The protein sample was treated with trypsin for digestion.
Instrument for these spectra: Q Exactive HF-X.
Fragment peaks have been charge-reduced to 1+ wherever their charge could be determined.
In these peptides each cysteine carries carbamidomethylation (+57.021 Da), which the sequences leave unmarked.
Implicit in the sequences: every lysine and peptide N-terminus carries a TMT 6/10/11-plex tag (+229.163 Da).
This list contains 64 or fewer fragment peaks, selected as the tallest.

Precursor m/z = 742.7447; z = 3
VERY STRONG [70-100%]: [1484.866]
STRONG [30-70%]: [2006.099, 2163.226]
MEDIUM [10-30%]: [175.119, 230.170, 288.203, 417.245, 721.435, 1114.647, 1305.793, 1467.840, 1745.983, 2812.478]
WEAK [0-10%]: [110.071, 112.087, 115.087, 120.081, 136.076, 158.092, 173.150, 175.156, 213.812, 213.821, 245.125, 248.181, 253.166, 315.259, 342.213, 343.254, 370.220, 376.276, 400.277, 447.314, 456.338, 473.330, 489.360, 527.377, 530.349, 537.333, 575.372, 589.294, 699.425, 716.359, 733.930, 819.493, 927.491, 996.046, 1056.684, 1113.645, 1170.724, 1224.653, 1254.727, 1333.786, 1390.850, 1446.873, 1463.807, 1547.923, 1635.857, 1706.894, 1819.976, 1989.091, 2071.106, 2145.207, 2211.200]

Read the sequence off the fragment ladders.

The neutral mass is 2225.212 Da for the 3+ precursor at m/z 742.7447.

Reading from the C-terminal end, the y series starts at water plus a proton (19.018):
y1 175.119: +156.101 = R
y2 288.203: +113.084 = L/I
y3 417.245: +129.042 = E
Mass difference, last y ion to MH+: 1808.97 = an open gap

Take a proton (1.007) as the start and read the b series from the N-terminus:
b1 343.254: +342.247 = L/I with the terminal +229.16
b2 456.338: +113.084 = L/I
b3 527.377: +71.039 = A
b5 699.425: +172.048 = a gap consistent with D + G
b6 1056.684: +357.259 = K(+229.16)
b7 1170.724: +114.040 = N
b8 1333.786: +163.062 = Y
b9 1446.873: +113.087 = L/I
b10 1547.923: +101.050 = T

b 1547.923 plus y 417.245 differs from the neutral mass plus two protons by 262.06 = a gap consistent with D + M(+15.99)

Result: LLA[172.048 Da]KNYLT[262.06 Da]ELR, incomplete where a mass is shown. Read L as L or I.

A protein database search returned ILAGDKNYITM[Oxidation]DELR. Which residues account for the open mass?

172.048: GD, 172.048 by calculation
262.06: M[Oxidation]D, 262.062 by calculation
Peptide mass: 2225.213 Da (calculated).

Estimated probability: 0.99
Fragment assignments: 112.087 immonium R-NH3 | 136.076 immonium Y | 158.092 y1-NH3 | 175.119 y1 | 230.170 cleaved tag | 288.203 y2 | 315.259 a1 | 343.254 b1 | 417.245 y3 | 456.338 b2 | 527.377 b3 | 699.425 b5 | 716.359 y6-CH4SO | 1056.684 b6 | 1170.724 b7 | 1305.793 a8 | 1333.786 b8 | 1446.873 b9 | 1463.807 y10-CH4SO | 1547.923 b10 | 1635.857 y12-CH4SO | 1706.894 y13-CH4SO | 1745.983 b12-CH4SO | 1819.976 y14-CH4SO